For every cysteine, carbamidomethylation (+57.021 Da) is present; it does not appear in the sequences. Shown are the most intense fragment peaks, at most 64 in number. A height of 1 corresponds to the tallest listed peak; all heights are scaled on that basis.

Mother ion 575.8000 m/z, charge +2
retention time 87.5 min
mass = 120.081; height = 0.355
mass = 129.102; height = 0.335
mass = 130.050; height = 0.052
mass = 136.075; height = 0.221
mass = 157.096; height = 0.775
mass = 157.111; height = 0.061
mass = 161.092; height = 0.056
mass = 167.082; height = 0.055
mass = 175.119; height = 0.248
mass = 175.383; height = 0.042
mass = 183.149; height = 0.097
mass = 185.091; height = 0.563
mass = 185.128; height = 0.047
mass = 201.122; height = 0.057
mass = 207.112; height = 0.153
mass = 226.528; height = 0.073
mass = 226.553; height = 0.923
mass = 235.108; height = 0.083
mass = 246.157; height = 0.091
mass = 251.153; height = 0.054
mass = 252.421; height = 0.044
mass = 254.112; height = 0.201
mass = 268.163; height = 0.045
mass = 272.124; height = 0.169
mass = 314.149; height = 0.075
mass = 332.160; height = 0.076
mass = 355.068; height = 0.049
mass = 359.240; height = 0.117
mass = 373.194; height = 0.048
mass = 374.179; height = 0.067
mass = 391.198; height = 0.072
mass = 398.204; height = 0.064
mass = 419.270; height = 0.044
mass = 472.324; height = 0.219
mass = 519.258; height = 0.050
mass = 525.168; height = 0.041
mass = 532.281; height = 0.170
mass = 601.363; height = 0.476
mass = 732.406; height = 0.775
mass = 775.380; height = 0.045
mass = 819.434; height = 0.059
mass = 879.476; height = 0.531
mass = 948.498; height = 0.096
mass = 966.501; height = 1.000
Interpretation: SPSFMELLAR [99%]
Modified residues: none | Calculated mass: 1149.5852 Da | Matched intensity: 71% | Bonds covered: 9 of 9 | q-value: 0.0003 | From protein: 3-keto-5-aminohexanoate cleavage protein (CBS1_00040, A0ABX5QU47) | Species: Fervidobacterium changbaicum | Peptide ends: one end was not made by the enzyme
Fragment ions: imm. F = 120.081; a(2) = 157.096; b(2)-H2O = 167.082; y(1) = 175.119; b(2) = 185.091; LA internal = 185.128; SF-CO internal = 207.112; SF internal = 235.108; y(2) = 246.157; b(3)-H2O = 254.112; b(3) = 272.124; PSF-H2O internal = 314.149; PSF internal = 332.160; y(3) = 359.240; y(4) = 472.324; y(9)++ = 532.281; y(5) = 601.363; y(6) = 732.406; y(7) = 879.476; y(8)-H2O = 948.498; y(8) = 966.501

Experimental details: The sample derives from Fervidobacterium changbaicum. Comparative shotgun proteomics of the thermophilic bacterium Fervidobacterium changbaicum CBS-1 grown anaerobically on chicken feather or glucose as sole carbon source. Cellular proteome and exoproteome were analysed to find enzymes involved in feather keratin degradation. The sample: strain: CBS-1; genome: CP026721. Proteolytic enzyme: trypsin. Spectrometer: Orbitrap Exploris 480.